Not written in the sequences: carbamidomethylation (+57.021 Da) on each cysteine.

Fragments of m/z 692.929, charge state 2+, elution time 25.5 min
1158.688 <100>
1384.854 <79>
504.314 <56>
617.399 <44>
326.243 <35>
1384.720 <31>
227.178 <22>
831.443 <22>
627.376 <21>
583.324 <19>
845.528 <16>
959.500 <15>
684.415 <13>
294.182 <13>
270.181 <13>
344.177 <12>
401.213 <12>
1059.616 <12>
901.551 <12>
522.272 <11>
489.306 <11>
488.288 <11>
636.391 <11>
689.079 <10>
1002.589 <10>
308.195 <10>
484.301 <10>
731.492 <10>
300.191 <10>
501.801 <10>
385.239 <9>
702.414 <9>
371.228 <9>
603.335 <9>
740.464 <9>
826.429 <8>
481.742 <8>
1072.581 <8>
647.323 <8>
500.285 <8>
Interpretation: ILVGTGNILPLFK, probability 99%
Molecular formula: C67H113N15O16
Theoretical neutral mass: 1383.8490 Da
Matched intensity: 61%
Bond coverage: 8 of 12
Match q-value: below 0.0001
Species: Akkermansia muciniphila
Identified fragments: 294.18 y2 | 504.31 y4 | 617.40 y5 | 901.55 y8 | 1002.59 y9 | 501.80 y9^2 | 1059.62 y10 | 1158.69 y11 | 636.39 y12^2 | 227.18 b2 | 326.24 b3 | 627.38 y12-18^2 | 684.42 p-17^2 | 1384.85 p | 270.18 internal LVG | 371.23 internal LVGT

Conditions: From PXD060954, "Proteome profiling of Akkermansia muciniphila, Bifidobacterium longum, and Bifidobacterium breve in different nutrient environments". Sample source (organism): Akkermansia muciniphila ATCC BAA-835. The proteins had been digested by trypsin. Data acquired on timsTOF Pro.